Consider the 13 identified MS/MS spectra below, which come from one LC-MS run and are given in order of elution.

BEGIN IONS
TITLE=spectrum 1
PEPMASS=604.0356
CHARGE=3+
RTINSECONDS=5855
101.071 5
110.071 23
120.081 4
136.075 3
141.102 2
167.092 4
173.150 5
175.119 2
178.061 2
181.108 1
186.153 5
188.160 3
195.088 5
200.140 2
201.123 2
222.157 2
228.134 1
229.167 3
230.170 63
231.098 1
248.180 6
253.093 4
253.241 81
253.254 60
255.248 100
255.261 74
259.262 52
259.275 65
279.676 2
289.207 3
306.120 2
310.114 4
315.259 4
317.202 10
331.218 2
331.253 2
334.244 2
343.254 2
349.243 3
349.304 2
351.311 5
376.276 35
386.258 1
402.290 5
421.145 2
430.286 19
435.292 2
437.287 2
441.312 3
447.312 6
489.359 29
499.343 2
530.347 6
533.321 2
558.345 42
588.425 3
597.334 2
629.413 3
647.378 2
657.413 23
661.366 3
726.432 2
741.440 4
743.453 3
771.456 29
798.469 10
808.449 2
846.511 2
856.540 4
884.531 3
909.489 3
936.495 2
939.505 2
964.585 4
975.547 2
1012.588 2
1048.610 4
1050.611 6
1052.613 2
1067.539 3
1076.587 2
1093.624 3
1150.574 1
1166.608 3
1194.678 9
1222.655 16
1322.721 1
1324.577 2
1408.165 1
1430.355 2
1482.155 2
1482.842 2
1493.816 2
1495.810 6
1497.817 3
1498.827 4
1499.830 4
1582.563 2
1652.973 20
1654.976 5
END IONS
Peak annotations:
- immonium F, 120.081
- cleaved tag, 230.170
- a1, 349.243
- y1, 376.276
- y2, 489.359
- y3, 588.425
- b7 2+, 661.366
- y5, 846.511
- b4, 964.585
- y6, 975.547
- y7, 1076.587
- b5, 1093.624
- a6, 1194.678
- b6, 1222.655
Rank 1: [TMT6plex]-FK[TMT6plex]TEEEVIK[TMT6plex] 90%
Calculated monoisotopic mass: 1809.0856 Da
Cleavages seen: 7 of 8
Observed mass: 1809.085 Da
Further peaks fit a co-eluting peptide: [TMT6plex]-SIQVNLQGHDIK[TMT6plex], 3+, precursor 604.02. Ions: b2 430.286, b3 558.345, b4 657.413, y4 741.440, b5 771.456, b6 884.531, b7 1012.588

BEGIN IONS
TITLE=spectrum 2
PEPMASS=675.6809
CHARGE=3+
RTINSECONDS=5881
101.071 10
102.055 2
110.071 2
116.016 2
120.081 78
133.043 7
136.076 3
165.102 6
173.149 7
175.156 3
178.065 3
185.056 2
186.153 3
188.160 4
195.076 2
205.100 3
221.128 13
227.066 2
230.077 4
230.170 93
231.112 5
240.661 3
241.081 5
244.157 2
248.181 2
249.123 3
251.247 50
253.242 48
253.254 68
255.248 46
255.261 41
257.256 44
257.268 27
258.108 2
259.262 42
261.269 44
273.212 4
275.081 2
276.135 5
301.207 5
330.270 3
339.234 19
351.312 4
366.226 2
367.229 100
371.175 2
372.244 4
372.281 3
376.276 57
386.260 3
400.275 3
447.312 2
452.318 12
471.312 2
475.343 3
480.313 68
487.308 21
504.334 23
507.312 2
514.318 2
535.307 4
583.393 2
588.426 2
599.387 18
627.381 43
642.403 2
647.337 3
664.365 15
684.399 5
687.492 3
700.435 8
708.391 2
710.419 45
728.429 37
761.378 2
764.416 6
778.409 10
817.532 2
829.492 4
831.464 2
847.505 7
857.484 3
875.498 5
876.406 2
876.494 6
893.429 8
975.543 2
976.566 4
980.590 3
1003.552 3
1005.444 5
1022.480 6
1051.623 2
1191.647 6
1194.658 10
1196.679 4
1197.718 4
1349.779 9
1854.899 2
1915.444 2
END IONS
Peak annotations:
- immonium Q, 101.071
- immonium E, 102.055
- immonium H, 110.071
- immonium F, 120.081
- immonium C(cam), 133.043
- int(FT-CO), 221.128
- int(DN), 230.077
- cleaved tag, 230.170
- int(FT-H2O), 231.112
- b2 2+, 240.661
- y2-NH3 2+, 244.157
- int(FT), 249.123
- int(QE), 258.108
- int(NC[Carbamidomethyl]), 275.081
- int(FQ), 276.135
- a1, 339.234
- b1, 367.229
- y1, 376.276
- a2, 452.318
- b2, 480.313
- y2-NH3, 487.308
- y2, 504.334
- a3, 599.387
- b3, 627.381
- y3-NH3, 647.337
- y3, 664.365
- a4, 700.435
- b4-H2O, 710.419
- b4, 728.429
- y4-NH3, 761.378
- y4, 778.409
- a5, 847.505
- b5-H2O, 857.484
- b5, 875.498
- y5-NH3, 876.406
- y5, 893.429
- b6, 1003.552
- y6-NH3, 1005.444
- y6, 1022.480
Rank 1: [TMT6plex]-HIFTFQEDNC[Carbamidomethyl]QK[TMT6plex] 99%
Calculated monoisotopic mass: 2024.0191 Da
Cleavages seen: 11 of 11
Observed mass: 2024.021 Da

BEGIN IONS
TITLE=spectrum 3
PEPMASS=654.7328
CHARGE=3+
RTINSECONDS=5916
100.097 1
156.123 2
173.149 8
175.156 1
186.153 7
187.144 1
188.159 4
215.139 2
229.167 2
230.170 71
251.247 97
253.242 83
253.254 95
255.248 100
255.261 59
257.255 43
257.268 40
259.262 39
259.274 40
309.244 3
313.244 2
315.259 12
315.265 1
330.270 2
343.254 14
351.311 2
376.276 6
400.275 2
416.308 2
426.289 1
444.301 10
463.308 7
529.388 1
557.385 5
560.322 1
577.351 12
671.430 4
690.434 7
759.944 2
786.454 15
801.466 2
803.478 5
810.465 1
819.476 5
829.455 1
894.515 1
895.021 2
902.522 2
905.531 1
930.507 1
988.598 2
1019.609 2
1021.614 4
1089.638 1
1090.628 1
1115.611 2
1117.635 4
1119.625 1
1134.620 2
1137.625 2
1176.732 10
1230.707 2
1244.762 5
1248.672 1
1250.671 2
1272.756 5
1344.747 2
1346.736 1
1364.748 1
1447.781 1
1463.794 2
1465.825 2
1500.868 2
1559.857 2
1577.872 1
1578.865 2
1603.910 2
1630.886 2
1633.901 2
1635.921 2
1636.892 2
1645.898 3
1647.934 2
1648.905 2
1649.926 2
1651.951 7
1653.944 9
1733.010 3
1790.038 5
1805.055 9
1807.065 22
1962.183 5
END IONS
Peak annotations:
- cleaved tag, 230.170
- a1, 315.259
- b1, 343.254
- y1, 376.276
- a2, 416.308
- b2-H2O, 426.289
- b2, 444.301
- y2, 463.308
- a3, 529.388
- b3, 557.385
- y3-NH3, 560.322
- y3, 577.351
- b4, 671.430
- y4, 690.434
- y9 2+, 759.944
- b5, 786.454
- y5-H2O, 801.466
- y10 2+, 810.465
- y5, 819.476
- y6, 1176.732
- a7, 1244.762
- b7, 1272.756
- y9-H2O, 1500.868
- prec, 1962.183
Rank 1: [TMT6plex]-LTLNDK[TMT6plex]EINSK[TMT6plex] 90%
Calculated monoisotopic mass: 1961.1766 Da
Cleavages seen: 10 of 10
Observed mass: 1961.177 Da

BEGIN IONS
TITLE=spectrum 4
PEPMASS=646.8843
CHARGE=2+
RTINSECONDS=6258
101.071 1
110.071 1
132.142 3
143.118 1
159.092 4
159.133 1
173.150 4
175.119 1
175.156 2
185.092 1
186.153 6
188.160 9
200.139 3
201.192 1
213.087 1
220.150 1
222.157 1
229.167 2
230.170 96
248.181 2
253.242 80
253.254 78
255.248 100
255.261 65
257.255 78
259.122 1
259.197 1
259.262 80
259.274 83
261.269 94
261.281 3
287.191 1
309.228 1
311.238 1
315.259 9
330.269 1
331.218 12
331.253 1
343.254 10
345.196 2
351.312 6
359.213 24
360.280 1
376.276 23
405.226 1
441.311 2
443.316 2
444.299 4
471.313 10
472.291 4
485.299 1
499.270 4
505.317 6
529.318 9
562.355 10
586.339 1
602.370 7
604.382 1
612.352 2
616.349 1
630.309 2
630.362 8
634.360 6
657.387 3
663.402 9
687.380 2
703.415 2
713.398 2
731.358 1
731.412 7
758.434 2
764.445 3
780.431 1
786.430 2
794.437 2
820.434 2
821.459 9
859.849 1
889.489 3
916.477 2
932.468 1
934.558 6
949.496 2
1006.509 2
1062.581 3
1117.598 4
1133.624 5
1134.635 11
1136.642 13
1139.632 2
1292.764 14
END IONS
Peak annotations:
- immonium W, 159.092
- cleaved tag, 230.170
- a1, 331.218
- b1, 359.213
- y1, 376.276
- a2, 444.299
- b2, 472.291
- b3, 529.318
- y2, 562.355
- a4, 602.370
- b4-H2O, 612.352
- b4, 630.362
- y3, 663.402
- a5, 703.415
- b5-H2O, 713.398
- b5, 731.412
- y4, 764.445
- y6, 934.558
- prec, 1292.764
Rank 1: [TMT6plex]-ELGTTWK[TMT6plex] 90%
Calculated monoisotopic mass: 1291.7542 Da
Cleavages seen: 6 of 6
Observed mass: 1291.754 Da

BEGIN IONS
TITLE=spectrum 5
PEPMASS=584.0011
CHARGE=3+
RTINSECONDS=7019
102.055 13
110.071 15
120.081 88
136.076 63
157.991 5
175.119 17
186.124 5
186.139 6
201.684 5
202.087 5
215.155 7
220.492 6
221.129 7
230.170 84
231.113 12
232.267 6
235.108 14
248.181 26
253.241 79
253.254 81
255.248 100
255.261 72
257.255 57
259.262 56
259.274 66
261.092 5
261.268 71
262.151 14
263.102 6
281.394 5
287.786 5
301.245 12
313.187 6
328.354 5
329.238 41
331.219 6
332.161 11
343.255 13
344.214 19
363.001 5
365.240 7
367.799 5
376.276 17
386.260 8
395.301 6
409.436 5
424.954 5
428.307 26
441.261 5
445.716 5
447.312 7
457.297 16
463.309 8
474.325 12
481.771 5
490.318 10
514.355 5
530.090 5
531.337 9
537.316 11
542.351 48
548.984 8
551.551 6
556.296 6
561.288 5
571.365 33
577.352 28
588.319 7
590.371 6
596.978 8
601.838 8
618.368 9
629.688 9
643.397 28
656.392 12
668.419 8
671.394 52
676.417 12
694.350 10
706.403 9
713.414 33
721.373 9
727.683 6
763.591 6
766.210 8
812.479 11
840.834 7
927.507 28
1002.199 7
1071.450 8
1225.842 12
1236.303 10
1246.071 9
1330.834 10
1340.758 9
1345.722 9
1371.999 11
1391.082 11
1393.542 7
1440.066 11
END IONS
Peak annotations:
- immonium F, 120.081
- cleaved tag, 230.170
- b1, 344.214
- b2, 457.297
- y2, 463.309
- y3, 577.352
- b4, 656.392
- y4, 676.417
- b5, 713.414
- b6, 812.479
- b7, 927.507
Rank 1: [TMT6plex]-NIQAGVDFVNK[TMT6plex]S 90%
Calculated monoisotopic mass: 1748.9827 Da
Cleavages seen: 9 of 11
Observed mass: 1748.981 Da

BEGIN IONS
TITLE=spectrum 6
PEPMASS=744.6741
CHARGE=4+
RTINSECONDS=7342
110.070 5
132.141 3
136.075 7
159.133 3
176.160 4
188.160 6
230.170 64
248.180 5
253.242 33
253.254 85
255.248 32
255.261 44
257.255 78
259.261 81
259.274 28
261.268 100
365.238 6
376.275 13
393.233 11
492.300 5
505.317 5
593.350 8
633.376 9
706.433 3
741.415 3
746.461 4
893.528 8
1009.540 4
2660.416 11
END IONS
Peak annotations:
- immonium Y, 136.075
- cleaved tag, 230.170
- a1, 365.238
- y1, 376.275
- b1, 393.233
- b2, 492.300
- y2, 505.317
- b3, 593.350
- y3, 633.376
- b4, 706.433
- b9 2+, 741.415
- y4, 746.461
- y5, 893.528
- b7, 1009.540
Rank 1: [TMT6plex]-YVTLSTDK[TMT6plex]DK[TMT6plex]EDFLQEK[TMT6plex] 90%
Calculated monoisotopic mass: 2974.6674 Da
Cleavages seen: 11 of 16
Observed mass: 2974.667 Da

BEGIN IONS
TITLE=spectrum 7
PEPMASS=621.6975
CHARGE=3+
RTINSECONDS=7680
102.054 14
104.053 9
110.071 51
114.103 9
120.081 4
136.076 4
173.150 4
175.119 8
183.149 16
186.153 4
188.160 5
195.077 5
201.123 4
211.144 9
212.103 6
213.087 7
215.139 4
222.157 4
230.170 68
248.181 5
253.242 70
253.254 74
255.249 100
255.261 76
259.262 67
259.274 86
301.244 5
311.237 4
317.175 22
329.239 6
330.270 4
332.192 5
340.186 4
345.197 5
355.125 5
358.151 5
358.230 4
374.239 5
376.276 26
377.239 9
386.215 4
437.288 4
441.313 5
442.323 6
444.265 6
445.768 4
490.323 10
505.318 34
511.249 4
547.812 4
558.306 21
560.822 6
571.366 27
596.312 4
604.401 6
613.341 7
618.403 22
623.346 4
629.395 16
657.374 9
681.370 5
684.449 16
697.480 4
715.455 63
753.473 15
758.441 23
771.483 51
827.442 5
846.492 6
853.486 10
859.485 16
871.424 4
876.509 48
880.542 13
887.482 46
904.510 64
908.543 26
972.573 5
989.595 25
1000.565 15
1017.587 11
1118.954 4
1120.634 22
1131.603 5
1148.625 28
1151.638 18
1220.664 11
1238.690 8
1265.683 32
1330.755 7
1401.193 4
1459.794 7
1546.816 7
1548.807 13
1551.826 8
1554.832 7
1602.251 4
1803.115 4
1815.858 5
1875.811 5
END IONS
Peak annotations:
- immonium E, 102.054
- immonium M, 104.053
- immonium F, 120.081
- cleaved tag, 230.170
- int(PLE), 340.186
- y4 2+, 358.230
- y1, 376.276
- b1, 377.239
- b2, 490.323
- y2, 505.318
- y3, 618.403
- b8 2+, 623.346
- b3-NH3, 629.395
- y4, 715.455
- b4-NH3, 758.441
- y5, 846.492
- a5, 876.509
- b5-NH3, 887.482
- b5, 904.510
- a6, 989.595
- b6-NH3, 1000.565
- b6, 1017.587
- a7, 1120.634
- b7-NH3, 1131.603
- b7, 1148.625
Rank 1: [TMT6plex]-FIREEIMPLEK[TMT6plex] 99%
Calculated monoisotopic mass: 1862.0741 Da
Cleavages seen: 8 of 10
Observed mass: 1862.071 Da

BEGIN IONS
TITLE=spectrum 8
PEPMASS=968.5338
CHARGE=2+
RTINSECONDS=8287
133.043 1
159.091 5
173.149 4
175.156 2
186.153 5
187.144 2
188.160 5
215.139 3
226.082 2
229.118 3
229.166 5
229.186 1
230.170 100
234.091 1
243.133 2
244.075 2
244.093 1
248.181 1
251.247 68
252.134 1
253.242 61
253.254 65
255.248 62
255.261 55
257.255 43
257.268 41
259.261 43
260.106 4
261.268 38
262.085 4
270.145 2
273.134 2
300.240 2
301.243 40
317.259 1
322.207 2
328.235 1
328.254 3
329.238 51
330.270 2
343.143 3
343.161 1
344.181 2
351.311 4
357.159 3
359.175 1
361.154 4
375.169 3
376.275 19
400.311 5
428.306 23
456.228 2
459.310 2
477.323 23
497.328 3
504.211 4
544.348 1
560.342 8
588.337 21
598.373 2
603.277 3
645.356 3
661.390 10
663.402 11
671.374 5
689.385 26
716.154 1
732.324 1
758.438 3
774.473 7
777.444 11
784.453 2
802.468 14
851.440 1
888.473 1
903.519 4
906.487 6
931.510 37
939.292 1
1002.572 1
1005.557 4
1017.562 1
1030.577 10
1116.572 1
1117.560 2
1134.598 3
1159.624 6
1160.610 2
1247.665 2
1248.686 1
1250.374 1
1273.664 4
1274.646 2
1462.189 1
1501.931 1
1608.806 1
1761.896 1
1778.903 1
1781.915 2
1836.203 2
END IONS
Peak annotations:
- immonium C(cam), 133.043
- immonium W, 159.091
- cleaved tag, 230.170
- a1, 301.243
- b1, 329.238
- int(VC[Carbamidomethyl]T-H2O), 343.143
- int(VEN), 343.161
- int(TIE), 344.181
- int(C[Carbamidomethyl]TI-H2O), 357.159
- int(VC[Carbamidomethyl]T), 361.154
- int(C[Carbamidomethyl]TI), 375.169
- y1, 376.275
- a2, 400.311
- b2, 428.306
- y2-H2O, 459.310
- y2, 477.323
- int(C[Carbamidomethyl]TIE), 504.211
- a3, 560.342
- b3, 588.337
- a4, 661.390
- y3, 663.402
- b4-H2O, 671.374
- b4, 689.385
- a5, 774.473
- y4, 777.444
- b5-H2O, 784.453
- b5, 802.468
- y5-H2O, 888.473
- a6, 903.519
- y5, 906.487
- b6, 931.510
- y6, 1005.557
- b7, 1030.577
- y7, 1134.598
- b8, 1159.624
- b9, 1273.664
Rank 1: [TMT6plex]-VVC[Carbamidomethyl]TIEVENWTK[TMT6plex] 99%
Calculated monoisotopic mass: 1935.0541 Da
Cleavages seen: 11 of 11
Observed mass: 1935.053 Da

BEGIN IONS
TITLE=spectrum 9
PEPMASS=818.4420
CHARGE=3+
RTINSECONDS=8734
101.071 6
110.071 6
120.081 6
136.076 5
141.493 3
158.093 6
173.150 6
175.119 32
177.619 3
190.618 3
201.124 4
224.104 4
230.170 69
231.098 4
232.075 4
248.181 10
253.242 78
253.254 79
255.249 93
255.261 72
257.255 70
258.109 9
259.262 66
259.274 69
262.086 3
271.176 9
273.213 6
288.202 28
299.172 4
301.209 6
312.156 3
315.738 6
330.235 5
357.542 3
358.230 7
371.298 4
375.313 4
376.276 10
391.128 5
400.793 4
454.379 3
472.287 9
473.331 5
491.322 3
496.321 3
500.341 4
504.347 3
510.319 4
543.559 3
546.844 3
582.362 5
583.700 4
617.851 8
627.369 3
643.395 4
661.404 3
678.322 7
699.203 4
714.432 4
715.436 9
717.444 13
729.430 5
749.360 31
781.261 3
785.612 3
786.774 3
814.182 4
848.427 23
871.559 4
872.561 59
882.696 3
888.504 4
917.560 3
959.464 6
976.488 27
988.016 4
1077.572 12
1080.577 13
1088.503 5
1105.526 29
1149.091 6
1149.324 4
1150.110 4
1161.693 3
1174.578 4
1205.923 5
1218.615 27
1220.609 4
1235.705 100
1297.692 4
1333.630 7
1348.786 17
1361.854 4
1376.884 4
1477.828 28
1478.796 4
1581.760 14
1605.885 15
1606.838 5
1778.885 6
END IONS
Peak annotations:
- immonium Q, 101.071
- immonium F, 120.081
- y1-NH3, 158.093
- y1, 175.119
- cleaved tag, 230.170
- y2-NH3, 271.176
- a1, 273.213
- y2, 288.202
- int(QVA), 299.172
- b1, 301.209
- int(C[Carbamidomethyl]TE), 391.128
- b5 2+, 510.319
- y5, 678.322
- y6, 749.360
- y7, 848.427
- b4, 872.561
- b12 2+, 888.504
- y8-NH3, 959.464
- y8, 976.488
- y9-NH3, 1088.503
- y9, 1105.526
- y10, 1218.615
- b7, 1235.705
- y11, 1333.630
- b8, 1348.786
- b9, 1477.828
- y13, 1581.760
- b10, 1605.885
Rank 1: [TMT6plex]-AK[TMT6plex]VDFTDIEQVAC[Carbamidomethyl]TEIR 99%
Calculated monoisotopic mass: 2452.3038 Da
Cleavages seen: 12 of 16
Observed mass: 2452.304 Da

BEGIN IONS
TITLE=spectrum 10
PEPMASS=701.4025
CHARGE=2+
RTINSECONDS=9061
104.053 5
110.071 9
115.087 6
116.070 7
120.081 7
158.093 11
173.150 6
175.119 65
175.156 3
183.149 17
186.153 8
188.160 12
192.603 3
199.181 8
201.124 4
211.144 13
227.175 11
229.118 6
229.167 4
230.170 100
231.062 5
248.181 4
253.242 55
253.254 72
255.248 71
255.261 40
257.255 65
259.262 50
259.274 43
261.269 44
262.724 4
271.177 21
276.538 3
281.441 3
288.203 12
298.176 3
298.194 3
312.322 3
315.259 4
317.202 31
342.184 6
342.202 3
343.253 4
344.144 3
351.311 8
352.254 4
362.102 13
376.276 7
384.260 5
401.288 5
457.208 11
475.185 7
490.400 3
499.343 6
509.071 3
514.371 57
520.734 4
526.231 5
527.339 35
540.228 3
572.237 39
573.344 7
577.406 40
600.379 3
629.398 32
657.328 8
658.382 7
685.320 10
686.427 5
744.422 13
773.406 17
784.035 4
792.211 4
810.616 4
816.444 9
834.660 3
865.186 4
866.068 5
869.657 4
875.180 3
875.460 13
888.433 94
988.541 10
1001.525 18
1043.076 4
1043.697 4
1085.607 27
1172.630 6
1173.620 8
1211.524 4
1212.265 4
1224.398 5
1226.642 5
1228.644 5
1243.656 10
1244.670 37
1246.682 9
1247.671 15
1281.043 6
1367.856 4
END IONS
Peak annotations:
- immonium M, 104.053
- y1-NH3, 158.093
- y1, 175.119
- cleaved tag, 230.170
- y2-NH3, 271.177
- y2, 288.203
- b1, 317.202
- int(PLM), 342.184
- int(DIL), 342.202
- int(DDI), 344.144
- int(MDD), 362.102
- y3-NH3, 384.260
- y3, 401.288
- int(PLMD), 457.208
- int(LMDD), 475.185
- a3, 499.343
- y4, 514.371
- b3, 527.339
- int(PLMDD), 572.237
- y5, 629.398
- b4, 658.382
- int(PLMDDI), 685.320
- y6, 744.422
- b5, 773.406
- y7, 875.460
- b6, 888.433
- y8, 988.541
- b7, 1001.525
- y9, 1085.607
Rank 1: [TMT6plex]-SPLMDDILLR 99%
Calculated monoisotopic mass: 1400.7900 Da
Cleavages seen: 9 of 9
Observed mass: 1400.790 Da

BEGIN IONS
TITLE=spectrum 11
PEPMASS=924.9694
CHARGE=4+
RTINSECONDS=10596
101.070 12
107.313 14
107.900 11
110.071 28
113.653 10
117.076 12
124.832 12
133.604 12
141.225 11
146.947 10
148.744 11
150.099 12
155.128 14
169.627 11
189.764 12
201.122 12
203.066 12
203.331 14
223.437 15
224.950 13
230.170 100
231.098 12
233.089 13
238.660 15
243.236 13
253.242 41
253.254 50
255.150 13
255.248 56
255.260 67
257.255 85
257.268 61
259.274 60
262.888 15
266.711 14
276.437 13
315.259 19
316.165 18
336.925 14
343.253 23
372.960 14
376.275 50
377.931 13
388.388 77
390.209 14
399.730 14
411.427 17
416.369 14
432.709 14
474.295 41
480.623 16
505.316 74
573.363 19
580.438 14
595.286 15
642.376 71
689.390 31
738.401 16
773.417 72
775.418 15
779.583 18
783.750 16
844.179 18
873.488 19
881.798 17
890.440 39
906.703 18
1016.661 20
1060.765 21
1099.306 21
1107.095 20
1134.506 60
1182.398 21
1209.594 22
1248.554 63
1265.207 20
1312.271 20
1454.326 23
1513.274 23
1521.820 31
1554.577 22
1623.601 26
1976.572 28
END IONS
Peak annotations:
- immonium Q, 101.070
- immonium H, 110.071
- cleaved tag, 230.170
- a1, 315.259
- b1, 343.253
- y1, 376.275
- b2, 474.295
- y2, 505.316
- b3, 573.363
- y3, 642.376
- y4, 773.417
- b5, 775.418
- b6, 890.440
- b8, 1134.506
- b9, 1248.554
Rank 1: [TMT6plex]-IMVDSDEDNIFNK[TMT6plex]TEENVQMIMHEK[TMT6plex] 90%
Calculated monoisotopic mass: 3695.8454 Da
Cleavages seen: 11 of 24
Observed mass: 3695.848 Da

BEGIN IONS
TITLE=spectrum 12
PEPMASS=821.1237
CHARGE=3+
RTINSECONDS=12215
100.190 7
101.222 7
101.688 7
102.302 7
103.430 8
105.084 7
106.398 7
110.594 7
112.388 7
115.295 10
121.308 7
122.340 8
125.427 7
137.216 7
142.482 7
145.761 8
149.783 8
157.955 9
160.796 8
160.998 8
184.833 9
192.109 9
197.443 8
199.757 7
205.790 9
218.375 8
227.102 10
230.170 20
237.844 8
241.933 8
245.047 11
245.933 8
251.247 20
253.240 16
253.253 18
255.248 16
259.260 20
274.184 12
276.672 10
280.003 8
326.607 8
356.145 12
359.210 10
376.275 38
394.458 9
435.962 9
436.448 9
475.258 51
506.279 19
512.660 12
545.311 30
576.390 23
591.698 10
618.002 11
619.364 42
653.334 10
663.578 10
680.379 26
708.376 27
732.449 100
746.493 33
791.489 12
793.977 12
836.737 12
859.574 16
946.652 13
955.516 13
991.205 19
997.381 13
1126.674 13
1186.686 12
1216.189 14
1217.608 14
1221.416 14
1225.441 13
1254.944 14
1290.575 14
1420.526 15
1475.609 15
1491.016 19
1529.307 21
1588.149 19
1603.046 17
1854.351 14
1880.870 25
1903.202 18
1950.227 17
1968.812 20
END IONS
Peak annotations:
- cleaved tag, 230.170
- int(PEE), 356.145
- b1, 359.210
- y1, 376.275
- b2, 506.279
- y3, 576.390
- b3, 619.364
- b4, 732.449
- y5, 746.493
- y6, 859.574
Rank 1: [TMT6plex]-EFIIPEEEAEWLGLSIK[TMT6plex] 99%
Calculated monoisotopic mass: 2460.3558 Da
Cleavages seen: 8 of 16
Observed mass: 2460.349 Da

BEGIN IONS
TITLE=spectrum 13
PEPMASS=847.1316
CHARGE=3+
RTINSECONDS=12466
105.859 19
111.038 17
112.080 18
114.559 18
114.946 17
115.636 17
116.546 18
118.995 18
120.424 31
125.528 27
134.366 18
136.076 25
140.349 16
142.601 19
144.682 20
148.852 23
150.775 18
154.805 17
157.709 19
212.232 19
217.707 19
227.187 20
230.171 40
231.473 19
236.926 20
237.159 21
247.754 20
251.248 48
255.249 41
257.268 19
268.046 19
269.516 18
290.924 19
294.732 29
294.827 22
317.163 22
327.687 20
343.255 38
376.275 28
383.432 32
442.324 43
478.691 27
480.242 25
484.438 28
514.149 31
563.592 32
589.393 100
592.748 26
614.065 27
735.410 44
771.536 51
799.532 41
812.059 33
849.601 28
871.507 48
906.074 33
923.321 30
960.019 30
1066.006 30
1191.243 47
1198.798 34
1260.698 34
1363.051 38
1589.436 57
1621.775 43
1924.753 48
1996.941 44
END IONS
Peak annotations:
- immonium Y, 136.076
- cleaved tag, 230.171
- b1, 343.255
- y1, 376.275
- b2, 442.324
- b3, 589.393
- y4, 735.410
- a5, 771.536
- b5, 799.532
Rank 1: [TMT6plex]-IVFPIPEIC[Carbamidomethyl]EYLTEETK[TMT6plex] 90%
Calculated monoisotopic mass: 2538.3697 Da
Cleavages seen: 6 of 16
Observed mass: 2538.373 Da

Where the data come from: The origin of the sample is Mytilus galloprovincialis. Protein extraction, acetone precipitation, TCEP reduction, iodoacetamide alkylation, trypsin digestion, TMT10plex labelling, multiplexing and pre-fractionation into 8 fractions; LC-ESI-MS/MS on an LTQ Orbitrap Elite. Conditions of this sample: material: oocytes; multiplexed conditions: seawater control, DMSO 1.5 M, ethylene glycol 1.5 M, each cryoprotectant with flash freezing or monitored slow freezing; fraction: 5. Proteins were proteolysed with trypsin. Acquisition instrument: LTQ Orbitrap Elite.